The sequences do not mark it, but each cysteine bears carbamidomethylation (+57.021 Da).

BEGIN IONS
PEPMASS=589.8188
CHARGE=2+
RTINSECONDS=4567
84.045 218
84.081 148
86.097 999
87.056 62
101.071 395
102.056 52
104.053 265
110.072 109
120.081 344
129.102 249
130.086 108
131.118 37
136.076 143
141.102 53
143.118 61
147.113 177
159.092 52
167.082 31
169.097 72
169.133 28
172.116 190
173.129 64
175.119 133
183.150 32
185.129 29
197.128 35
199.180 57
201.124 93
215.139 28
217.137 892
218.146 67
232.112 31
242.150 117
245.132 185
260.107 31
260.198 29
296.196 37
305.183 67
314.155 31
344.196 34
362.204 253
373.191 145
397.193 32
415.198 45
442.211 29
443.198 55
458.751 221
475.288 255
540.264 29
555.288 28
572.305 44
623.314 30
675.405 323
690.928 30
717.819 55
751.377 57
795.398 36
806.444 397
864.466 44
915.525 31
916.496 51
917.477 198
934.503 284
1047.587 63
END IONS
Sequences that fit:
#1 MLQMSILGSAK - 0.99
Protein's organism: Homo sapiens; Neutral mass: 1177.623 Da
Peak assignments:
84.045: immonium Q-NH3
84.081: immonium K-NH3
86.097: immonium L/I
101.071: immonium Q
104.053: immonium M
129.102: y1-H2O
130.086: y1-NH3
147.113: y1
201.124: y2-NH3
217.137: a2
232.112: internal QM-CO
242.150: internal LQ
245.132: b2
260.107: internal QM
305.183: y3
344.196: y4-H2O
362.204: y4
373.191: b3
458.751: y9-H2O^2
475.288: y5
675.405: y7
806.444: y8
916.496: y9-H2O
917.477: y9-NH3
934.503: y9
1047.587: y10

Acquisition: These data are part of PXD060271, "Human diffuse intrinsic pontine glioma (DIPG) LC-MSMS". Taxon: Homo sapiens. Experimental condition: material: cells; extract: anti-Flag immunoprecipitation. Digested with trypsin. Note that the data were acquired on Q Exactive HF with HCD fragmentation.